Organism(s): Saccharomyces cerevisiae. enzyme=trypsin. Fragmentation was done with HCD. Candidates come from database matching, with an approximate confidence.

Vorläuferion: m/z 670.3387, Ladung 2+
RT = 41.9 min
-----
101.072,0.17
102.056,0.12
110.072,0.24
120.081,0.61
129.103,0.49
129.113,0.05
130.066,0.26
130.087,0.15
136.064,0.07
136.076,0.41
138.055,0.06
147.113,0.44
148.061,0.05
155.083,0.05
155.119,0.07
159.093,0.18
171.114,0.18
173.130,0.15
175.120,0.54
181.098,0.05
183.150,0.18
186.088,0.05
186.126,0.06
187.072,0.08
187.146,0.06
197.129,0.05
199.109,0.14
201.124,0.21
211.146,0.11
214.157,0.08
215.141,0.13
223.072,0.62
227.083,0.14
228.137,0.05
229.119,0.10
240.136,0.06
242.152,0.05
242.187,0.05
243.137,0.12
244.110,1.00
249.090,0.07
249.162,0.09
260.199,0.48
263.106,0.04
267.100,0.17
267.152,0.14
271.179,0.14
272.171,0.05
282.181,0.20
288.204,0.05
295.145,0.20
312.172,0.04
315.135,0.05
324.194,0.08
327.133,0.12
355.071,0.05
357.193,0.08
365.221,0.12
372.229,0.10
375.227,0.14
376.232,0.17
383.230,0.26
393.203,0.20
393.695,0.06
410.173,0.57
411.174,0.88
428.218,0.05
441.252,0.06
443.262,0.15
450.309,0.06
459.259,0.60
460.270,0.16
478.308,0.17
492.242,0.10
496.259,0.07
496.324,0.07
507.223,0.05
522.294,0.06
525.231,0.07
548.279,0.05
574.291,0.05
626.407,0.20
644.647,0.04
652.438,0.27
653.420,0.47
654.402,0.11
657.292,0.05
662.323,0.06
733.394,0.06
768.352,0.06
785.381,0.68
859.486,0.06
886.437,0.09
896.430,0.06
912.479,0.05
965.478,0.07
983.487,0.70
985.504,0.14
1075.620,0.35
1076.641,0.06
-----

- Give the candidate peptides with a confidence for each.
  WGIPTPNDPSQK
Confidence in the match: firm, 99%

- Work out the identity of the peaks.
  101.072 (immonium Q); 129.103 (y1-H2O); 130.087 (y1-NH3); 147.113 (y1); 159.093 (immonium W); 244.110 (b2); 327.133 (internal PND); 357.193 (b3); 393.203 (y7²⁺); 441.252 (y4-H2O); 459.259 (y4); 492.242 (y9²⁺); 525.231 (internal PTPND); 574.291 (y5); 768.352 (y7-NH3); 785.381 (y7); 886.437 (y8); 965.478 (y9-H2O); 983.487 (y9)

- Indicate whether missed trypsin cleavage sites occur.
  No site was missed.

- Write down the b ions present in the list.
  b2 and b3.

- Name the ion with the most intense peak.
  The ion observed at m/z 244.110 is b2. It represents the first 2 residues (WG), charge 1+.